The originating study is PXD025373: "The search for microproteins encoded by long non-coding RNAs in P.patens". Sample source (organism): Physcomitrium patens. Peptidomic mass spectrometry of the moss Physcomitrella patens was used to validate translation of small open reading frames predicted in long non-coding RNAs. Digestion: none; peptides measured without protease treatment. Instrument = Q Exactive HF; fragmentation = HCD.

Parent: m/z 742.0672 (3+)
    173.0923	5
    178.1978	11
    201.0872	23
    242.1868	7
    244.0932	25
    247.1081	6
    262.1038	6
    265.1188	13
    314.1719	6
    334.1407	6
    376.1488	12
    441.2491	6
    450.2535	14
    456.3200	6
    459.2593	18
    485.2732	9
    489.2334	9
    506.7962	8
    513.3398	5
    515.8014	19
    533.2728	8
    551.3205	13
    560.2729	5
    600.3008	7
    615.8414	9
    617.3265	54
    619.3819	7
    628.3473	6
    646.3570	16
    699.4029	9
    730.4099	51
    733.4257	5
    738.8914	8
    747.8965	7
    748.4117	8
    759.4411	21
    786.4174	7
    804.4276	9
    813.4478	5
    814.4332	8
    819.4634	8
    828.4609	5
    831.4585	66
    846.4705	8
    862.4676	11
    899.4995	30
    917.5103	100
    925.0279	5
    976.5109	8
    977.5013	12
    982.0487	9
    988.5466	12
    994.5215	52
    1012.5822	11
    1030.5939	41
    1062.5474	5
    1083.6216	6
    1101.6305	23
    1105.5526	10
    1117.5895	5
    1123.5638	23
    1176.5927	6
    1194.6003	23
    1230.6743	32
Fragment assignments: 173.09 = AE-CO internal; 201.09 = AE internal; 242.19 = KI internal; 244.09 = y3-H2O; 247.11 = YT-H2O internal; 262.10 = y3; 265.12 = YT internal; 314.17 = IAE internal; 334.14 = b3; 376.15 = y4; 450.25 = b9-H2O^2; 456.32 = TIKI internal; 459.26 = b9^2; 485.27 = KINE internal; 489.23 = y5; 506.80 = b10-H2O^2; 515.80 = b10^2; 533.27 = b5; 551.32 = b11^2; 600.30 = y6-NH3; 615.84 = b12^2; 617.33 = y6; 628.35 = b6-H2O; 646.36 = b6; 730.41 = y7; 738.89 = b14-H2O^2; 747.90 = b14^2; 759.44 = b7; 813.45 = y8-H2O; 814.43 = y8-NH3; 828.46 = b8-H2O; 831.46 = y8; 846.47 = b8; 899.50 = b9-H2O; 917.51 = b9; 925.03 = b17^2; 976.51 = y9-H2O; 977.50 = y9-NH3; 982.05 = b18^2; 994.52 = y9; 1012.58 = b10-H2O; 1030.59 = b10; 1083.62 = b11-H2O; 1101.63 = b11; 1105.55 = y10-H2O; 1123.56 = y10; 1176.59 = y11-H2O; 1194.60 = y11; 1230.67 = b12
Likeliest peptide: EGFAKIISAIAEYTIKINEGG
Probability: 0.99
Elemental formula: C101H162N24O32; Calculated monoisotopic mass: 2223.1787 Da; Share of listed intensity explained: 88%; Backbone bonds with an ion: 15 of 20; From protein: Uncharacterized protein (LOC112291799, A0A2K1JIX3); Species: Physcomitrium patens; Observed mass: 2223.180 Da; Order taken from the database: E1-F3, A4-K5, E19-G21